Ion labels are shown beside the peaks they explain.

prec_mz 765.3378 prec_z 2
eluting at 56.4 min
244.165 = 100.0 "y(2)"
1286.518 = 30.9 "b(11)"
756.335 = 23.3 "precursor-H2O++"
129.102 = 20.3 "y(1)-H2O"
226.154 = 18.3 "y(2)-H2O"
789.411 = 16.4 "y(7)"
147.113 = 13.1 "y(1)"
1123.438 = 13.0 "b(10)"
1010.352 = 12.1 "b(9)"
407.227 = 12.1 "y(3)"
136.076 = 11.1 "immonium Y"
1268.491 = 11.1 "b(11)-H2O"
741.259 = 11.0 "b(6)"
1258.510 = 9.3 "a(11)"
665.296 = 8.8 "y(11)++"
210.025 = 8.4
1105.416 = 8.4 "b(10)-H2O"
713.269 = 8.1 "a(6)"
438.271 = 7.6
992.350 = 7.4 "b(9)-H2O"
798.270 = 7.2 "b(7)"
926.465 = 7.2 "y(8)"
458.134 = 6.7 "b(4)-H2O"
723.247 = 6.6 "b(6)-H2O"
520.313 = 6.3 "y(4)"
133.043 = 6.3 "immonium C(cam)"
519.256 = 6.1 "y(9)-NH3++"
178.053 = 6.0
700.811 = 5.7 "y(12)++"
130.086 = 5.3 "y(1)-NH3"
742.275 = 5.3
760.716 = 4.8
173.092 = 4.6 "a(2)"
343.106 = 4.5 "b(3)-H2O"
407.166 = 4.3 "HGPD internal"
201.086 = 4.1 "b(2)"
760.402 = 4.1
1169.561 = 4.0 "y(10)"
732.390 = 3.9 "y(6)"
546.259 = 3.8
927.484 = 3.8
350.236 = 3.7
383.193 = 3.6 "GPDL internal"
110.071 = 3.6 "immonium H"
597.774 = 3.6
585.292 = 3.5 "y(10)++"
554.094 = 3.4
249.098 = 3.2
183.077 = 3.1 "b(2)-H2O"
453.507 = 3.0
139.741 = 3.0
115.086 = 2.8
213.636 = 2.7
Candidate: EAC(+57.02)DQHGPDLYPK
Conf.: 50%
Could also be: EAC(+57.02)DQHGPDIYPK (prob. 50%)
Mass alone cannot separate the I and L versions.
Measured neutral mass: 1528.661 Da

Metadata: The study's record names Homo sapiens and Mus musculus. Digest: trypsin. The spectra were recorded on Q Exactive.